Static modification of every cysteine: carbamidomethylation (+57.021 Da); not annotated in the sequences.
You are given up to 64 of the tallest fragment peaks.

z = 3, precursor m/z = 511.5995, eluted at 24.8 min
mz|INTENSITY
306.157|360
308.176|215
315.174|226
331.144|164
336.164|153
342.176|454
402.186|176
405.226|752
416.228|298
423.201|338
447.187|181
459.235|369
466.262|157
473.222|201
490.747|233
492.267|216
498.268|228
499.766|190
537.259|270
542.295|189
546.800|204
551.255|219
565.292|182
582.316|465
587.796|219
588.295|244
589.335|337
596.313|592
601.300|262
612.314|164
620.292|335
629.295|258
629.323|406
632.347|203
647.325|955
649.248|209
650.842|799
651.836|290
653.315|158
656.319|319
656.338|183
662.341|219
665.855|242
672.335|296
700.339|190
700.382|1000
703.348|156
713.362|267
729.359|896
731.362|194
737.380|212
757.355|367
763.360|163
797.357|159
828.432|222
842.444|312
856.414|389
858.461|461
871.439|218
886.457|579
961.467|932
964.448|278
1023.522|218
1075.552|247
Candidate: KVACIGAWHPAHVS
Reliability: 99%
Modifications: only the fixed ones
Molecular formula: C69H105N21O17S
Error: +3.2 ppm
Measured neutral mass: 1531.777 Da
Peptide ends: one end was not made by the enzyme
Stretches of unproven order: K1-V2, A3-C4, P10-A11, H12-S14
Matched peaks: 342.176 y3, 647.325 y6, 961.467 y9, 653.315 y12++, 459.235 b4, 315.174 b6++, 700.382 b7, 886.457 b8, 1023.522 b9, 596.313 b11++, 629.323 y6-H2O, 612.314 b6-NH3, 587.796 b11-NH3++, 656.319 b12-NH3++, 858.461 a8, 306.157 int(HPA), 331.144 int(VAC), 405.226 int(PAHV), 588.295 b11-NH3++ isotope

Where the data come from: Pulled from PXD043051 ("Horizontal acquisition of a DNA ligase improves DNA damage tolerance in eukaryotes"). Derived from Adineta vaga. Recorded for this sample: material: whole animal soluble protein extract. The proteins were cleaved with trypsin. Instrument for these spectra: timsTOF Pro.